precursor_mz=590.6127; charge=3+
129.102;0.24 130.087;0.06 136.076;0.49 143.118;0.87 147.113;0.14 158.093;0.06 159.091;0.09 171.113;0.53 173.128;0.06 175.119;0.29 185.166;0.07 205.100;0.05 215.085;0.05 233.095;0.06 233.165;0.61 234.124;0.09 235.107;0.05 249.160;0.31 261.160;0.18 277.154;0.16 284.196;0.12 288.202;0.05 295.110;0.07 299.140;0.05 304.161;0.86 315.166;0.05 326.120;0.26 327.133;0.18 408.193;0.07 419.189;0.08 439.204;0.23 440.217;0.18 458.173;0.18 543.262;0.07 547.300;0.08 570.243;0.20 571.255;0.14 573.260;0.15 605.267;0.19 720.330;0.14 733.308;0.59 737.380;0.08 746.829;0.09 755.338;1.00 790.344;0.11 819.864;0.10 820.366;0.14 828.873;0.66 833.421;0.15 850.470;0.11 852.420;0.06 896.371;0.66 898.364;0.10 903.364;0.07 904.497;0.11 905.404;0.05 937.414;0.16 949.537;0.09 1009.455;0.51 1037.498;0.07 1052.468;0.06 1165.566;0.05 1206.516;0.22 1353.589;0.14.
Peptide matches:
* IFSVRDDFGQWDER (99%)
Molecular formula: C79H112N22O25
Mass error: -0.4 ppm
Explained intensity: 37%
Residues whose order the peaks leave open: S3-D7
What each peak is: 755.338 is y12++, 304.161 is y2, 828.873 is y13++, 233.165 is a2, 175.119 is y1, 605.267 is y4, 261.160 is b2, 937.414 is y7, 833.421 is b7, 820.366 is y13-NH3++, 790.344 is y6, 819.864 is y13-H2O++, 159.091 is imm W, 746.829 is y12-NH3++, 419.189 is y3, 1037.498 is b9, 158.093 is y1-NH3, 1165.566 is b10

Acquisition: Derived from Maribacter sp. MAR_2009_72. Conditions of this sample: strain: MAR_2009_72 (DSM 29384); material: cells; medium: HaHa_100V with 0.3 g/L casamino acids; treatment: galactose; dose: 2 g/L; time: harvest at OD600 0.25. Proteins were digested with trypsin. Mass spectrometer: Q Exactive HF. Fragmentation method: HCD.